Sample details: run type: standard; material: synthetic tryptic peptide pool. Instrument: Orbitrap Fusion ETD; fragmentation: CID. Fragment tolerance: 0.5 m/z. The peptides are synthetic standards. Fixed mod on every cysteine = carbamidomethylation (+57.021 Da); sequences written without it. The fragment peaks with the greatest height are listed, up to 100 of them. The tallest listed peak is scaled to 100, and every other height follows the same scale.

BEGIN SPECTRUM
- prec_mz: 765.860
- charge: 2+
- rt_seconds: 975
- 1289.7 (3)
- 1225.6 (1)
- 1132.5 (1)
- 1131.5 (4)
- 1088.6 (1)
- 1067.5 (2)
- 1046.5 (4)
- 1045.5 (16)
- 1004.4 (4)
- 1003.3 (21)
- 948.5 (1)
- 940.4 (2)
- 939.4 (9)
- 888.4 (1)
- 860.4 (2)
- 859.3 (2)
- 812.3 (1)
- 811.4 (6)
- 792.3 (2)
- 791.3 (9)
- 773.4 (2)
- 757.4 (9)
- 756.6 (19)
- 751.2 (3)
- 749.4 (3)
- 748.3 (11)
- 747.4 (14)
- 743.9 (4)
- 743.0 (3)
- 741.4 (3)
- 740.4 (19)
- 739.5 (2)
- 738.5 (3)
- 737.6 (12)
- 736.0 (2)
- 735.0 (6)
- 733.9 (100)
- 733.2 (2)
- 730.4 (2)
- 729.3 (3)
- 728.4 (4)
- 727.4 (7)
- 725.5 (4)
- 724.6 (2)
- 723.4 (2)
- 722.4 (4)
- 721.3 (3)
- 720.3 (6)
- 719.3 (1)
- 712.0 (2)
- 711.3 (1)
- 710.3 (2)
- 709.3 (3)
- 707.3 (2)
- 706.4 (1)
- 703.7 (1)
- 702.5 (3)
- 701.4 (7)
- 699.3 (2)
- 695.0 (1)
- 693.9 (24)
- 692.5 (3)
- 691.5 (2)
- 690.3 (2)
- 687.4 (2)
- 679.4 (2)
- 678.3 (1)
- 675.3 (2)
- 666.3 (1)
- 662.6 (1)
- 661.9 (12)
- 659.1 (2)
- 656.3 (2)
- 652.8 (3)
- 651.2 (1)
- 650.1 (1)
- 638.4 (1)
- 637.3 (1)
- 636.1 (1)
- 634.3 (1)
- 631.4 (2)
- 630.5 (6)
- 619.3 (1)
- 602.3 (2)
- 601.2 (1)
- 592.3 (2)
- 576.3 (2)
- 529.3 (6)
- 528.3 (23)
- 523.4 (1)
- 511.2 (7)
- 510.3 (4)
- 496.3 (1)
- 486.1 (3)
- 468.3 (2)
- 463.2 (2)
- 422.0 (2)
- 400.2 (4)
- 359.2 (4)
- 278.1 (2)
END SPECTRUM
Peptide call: SGPPM[Oxidation]PHAPDQPGAR
Assignment confidence: 99%
Other candidates: none in contention
Chemical formula: C64H99N21O21S
Monoisotopic mass: 1529.7045 Da
Share of listed intensity explained: 37%
Bond coverage: 7 of 14
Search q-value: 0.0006
Observed mass: 1529.705 Da
Peptide ends: one end was not made by the enzyme
Residues whose order the peaks leave open: S1-G2, P4-M5, P6-H7, P9-D10, P12-R15
Peak labels:
693.9	y13++
528.3	y5
1003.3	b10
740.4	y7
756.6	precursor-H2O++
1045.5	y10
791.3	b8
511.2	y5-NH3
529.3	y5 M+1
720.3	b7
811.4	y8
1046.5	y10 M+1
510.3	y5-H2O
1004.4	b10 M+1
400.2	y4
1131.5	b11
486.1	b5
721.3	b7 M+1
1289.7	y12
741.4	y7 M+1
792.3	b8 M+1
812.3	y8 M+1
1132.5	b11 M+1